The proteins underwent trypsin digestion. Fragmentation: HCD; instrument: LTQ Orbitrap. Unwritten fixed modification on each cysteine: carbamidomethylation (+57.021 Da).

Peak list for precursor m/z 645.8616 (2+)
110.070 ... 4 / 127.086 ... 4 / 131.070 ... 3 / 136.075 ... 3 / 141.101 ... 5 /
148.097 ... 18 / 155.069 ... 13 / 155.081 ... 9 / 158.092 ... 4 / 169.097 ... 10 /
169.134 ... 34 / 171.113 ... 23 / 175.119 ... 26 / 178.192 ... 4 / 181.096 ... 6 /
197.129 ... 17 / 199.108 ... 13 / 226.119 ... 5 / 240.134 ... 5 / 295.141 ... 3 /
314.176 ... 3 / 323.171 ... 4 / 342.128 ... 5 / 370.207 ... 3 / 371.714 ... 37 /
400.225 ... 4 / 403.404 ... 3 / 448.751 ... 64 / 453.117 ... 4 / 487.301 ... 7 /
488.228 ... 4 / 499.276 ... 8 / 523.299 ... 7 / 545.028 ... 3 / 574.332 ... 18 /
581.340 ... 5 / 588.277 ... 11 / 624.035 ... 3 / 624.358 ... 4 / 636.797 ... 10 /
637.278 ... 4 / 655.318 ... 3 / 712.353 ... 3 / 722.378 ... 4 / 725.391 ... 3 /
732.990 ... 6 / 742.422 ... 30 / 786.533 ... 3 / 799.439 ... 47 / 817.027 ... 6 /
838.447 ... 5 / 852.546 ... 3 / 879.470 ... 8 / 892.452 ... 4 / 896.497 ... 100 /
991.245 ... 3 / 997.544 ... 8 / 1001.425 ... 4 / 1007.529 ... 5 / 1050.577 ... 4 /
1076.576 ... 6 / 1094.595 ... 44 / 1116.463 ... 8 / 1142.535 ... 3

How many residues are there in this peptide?
Number of residues: 13.

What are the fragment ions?
y1 +R 175.12 | y4 +AQL 487.30 | y5 +S 574.33 | y7 +PA 742.42 | y7 2+ 371.71 | y8 +G 799.44 | y8 2+ 400.23 | y9 +P 896.50 | y9 2+ 448.75 | y10 +T 997.54 | y10 2+ 499.28 | y11 +P 1094.60 | b2 +PV 197.13 | y1-NH3 158.09 | y7-NH3 725.39 | y9-NH3 879.47 | a2 169.13 | int. PG-CO 127.09 | int. PA-CO 141.10 | int. PG 155.08 | int. PA 169.10 | int. PT-CO 171.11 | int. PT-H2O 181.10 | int. PT 199.11 | int. GPA 226.12 | int. PGPA 323.17

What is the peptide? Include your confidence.
PVPTPGPASAQLR [very high, 99%]

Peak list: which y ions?
y1, y4, y5, y7, y8, y9, y10 and y11.